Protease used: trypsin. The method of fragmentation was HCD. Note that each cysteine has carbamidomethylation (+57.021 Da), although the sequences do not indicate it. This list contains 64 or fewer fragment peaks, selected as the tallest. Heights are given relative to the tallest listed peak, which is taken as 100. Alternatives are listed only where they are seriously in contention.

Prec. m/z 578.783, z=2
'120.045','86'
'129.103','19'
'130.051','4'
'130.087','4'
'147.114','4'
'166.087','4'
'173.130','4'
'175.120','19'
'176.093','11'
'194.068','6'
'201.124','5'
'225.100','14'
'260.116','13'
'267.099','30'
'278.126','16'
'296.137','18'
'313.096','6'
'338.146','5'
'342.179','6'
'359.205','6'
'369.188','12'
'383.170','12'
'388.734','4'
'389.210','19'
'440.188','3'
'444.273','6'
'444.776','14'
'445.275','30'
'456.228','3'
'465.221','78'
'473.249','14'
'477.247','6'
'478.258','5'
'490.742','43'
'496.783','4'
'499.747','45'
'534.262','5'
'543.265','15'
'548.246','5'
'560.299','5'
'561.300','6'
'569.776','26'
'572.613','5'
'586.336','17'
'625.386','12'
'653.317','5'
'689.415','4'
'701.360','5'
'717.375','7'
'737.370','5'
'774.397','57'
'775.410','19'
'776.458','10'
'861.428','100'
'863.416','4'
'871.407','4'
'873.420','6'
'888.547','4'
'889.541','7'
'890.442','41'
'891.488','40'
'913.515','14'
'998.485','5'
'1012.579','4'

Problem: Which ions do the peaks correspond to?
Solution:
  175.120 y1 +R
  359.205 y3 +PS
  473.249 y4 +N
  586.336 y5 +I
  717.375 y6 +M
  774.397 y7 +G
  861.428 y8 +S
  998.485 y9 +H
  499.747 y9++
  543.265 y10++ +S
  296.137 b3 +ASH
  383.170 b4 +S
  440.188 b5 +G
  342.179 y3-NH3
  456.228 y4-NH3
  490.742 y9-H2O++
  534.262 y10-H2O++
  278.126 b3-H2O
  569.776 precursor-H2O++
  225.100 internal SH

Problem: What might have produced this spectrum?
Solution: ASHSGMINPSR
ID confidence: 99%